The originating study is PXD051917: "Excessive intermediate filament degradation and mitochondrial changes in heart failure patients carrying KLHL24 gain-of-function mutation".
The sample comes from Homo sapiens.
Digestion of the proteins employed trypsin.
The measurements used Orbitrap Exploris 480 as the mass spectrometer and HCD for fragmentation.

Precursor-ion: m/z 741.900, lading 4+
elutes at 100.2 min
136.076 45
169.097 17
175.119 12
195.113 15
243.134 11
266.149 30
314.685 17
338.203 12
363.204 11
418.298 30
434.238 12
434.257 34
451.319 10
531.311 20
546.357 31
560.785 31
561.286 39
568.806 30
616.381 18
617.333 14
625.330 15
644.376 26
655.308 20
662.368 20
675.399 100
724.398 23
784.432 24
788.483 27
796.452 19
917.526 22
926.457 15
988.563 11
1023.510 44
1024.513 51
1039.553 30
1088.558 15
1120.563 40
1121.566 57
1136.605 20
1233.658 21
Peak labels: y1 +R = 175.119 | y7 = 784.432 | y10 +PSA = 1039.553 | y11 +P = 1136.605 | y11^2+ = 568.806 | y12 +P = 1233.658 | y12^2+ = 617.333 | b1 +(+304.21)-E = 434.257 | b2 +P = 531.311 | b5 +PPA = 796.452 | b7 +YE = 1088.558 | PPA internal = 266.149 | PPPA internal = 363.204 | PPAPA internal = 434.238 | PPPAYE internal = 655.308 | Imm-Y = 136.076
Best match: (+304.21)-EPPPAYEPPAPAPLPPPSAPSLQPSR
Estimated probability: 0.90
PTMs: a TMTpro tag on the N-terminus
Formula: C131[13C]7H211N31[15N]2O39
Intensity explained: 34%
Cleavages seen: 9 of 25
Source protein: Secretory carrier-associated membrane protein 3 (SCAMP3, O14828)
Residues: 48-73
Species: Homo sapiens
Residues whose order the peaks leave open: P3-A5, Y6-E7, P8-L14, P17-A19, P20-S25